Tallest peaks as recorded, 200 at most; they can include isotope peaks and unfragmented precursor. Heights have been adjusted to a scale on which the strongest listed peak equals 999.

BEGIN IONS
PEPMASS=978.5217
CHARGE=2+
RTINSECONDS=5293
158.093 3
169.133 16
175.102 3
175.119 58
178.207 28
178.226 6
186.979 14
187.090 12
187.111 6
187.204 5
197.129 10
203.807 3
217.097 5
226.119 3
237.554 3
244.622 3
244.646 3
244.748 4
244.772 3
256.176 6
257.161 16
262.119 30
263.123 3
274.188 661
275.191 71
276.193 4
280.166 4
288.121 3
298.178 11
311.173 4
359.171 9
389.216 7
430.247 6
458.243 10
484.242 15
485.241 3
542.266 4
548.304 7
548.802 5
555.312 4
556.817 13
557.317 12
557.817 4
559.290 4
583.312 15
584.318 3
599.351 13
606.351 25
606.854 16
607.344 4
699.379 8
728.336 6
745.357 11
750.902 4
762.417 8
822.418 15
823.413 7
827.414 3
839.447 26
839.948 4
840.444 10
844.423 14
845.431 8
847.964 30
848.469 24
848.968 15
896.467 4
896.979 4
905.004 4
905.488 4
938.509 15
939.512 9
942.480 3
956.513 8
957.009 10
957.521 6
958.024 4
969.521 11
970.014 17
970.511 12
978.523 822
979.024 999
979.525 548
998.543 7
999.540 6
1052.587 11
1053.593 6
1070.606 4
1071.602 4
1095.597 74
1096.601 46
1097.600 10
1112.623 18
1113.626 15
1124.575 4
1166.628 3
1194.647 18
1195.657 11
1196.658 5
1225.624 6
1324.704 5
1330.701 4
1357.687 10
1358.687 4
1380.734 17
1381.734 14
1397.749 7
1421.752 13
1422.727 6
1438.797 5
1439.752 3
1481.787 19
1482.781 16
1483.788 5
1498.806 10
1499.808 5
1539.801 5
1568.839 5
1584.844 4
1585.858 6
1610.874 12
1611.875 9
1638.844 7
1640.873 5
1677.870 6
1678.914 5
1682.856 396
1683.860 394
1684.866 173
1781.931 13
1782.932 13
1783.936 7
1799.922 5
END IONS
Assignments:
ion	m/z
y1-NH3	158.093
PV-CO internal	169.133
y1	175.119
PV internal	197.129
y2-H2O	256.176
y2-NH3	257.161
b2	262.119
b2 M+1	263.123
y2	274.188
y2 M+1	275.191
y2 M+2	276.193
PVT-H2O internal	280.166
TGE internal	288.121
PVT internal	298.178
NPV internal	311.173
b3	359.171
y3	389.216
a4	430.247
b4	458.243
PVTGE internal	484.242
PVTGE internal M+1	485.241
b5-NH3	542.266
y9-NH3^2	548.304
y9-NH3^2 M+1	548.802
y9^2	556.817
y9^2 M+1	557.317
y9^2 M+2	557.817
b5	559.290
PVTGEV internal	583.312
PVTGEV internal M+1	584.318
y5	599.351
y10^2	606.351
y10^2 M+1	606.854
y12^2	699.379
b7-NH3	728.336
b7	745.357
y6	762.417
y15-NH3^2	839.447
y15-NH3^2 M+1	839.948
b8	844.423
b8 M+1	845.431
y15^2	847.964
y15^2 M+1	848.469
y15^2 M+2	848.968
y16-NH3^2	896.467
precursor-H2O^2	969.521
precursor-NH3^2	970.014
precursor-NH3^2 M+1	970.511
precursor^2	978.523
precursor^2 M+1	979.024
precursor^2 M+2	979.525
y8-NH3	998.543
y8-NH3 M+1	999.540
y9-NH3	1095.597
y9-NH3 M+1	1096.601
y9-NH3 M+2	1097.600
y9	1112.623
y9 M+1	1113.626
a11	1166.628
b11	1194.647
b11 M+1	1195.657
b11 M+2	1196.658
b12	1357.687
b12 M+1	1358.687
y12-NH3	1380.734
y12-NH3 M+1	1381.734
y12	1397.749
y13-NH3	1481.787
y13-NH3 M+1	1482.781
y13-NH3 M+2	1483.788
y13	1498.806
y13 M+1	1499.808
b15	1682.856
b15 M+1	1683.860
b15 M+2	1684.866
b16	1781.931
b16 M+1	1782.932
b16 M+2	1783.936
ID: FNPVTGEVPPRYPLDVR
Probability correct: 99%
Mods: none; Calculated mass: 1955.0265 Da; Share of listed intensity explained: 93%; Bonds covered: 11 of 16; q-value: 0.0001; Residues the ladder does not order: F1-N2, G6-E7, P9-R11, P13-L14

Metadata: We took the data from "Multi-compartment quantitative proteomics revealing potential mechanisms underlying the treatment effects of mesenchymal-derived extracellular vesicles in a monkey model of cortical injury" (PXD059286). Species: Macaca mulatta. Experimental condition: material: depleted plasma; health: cortical injury of primary motor cortex; time: 14 days after injury (before second infusion). Digest: trypsin. The spectra come from Orbitrap Fusion Lumos, and fragmentation was by HCD.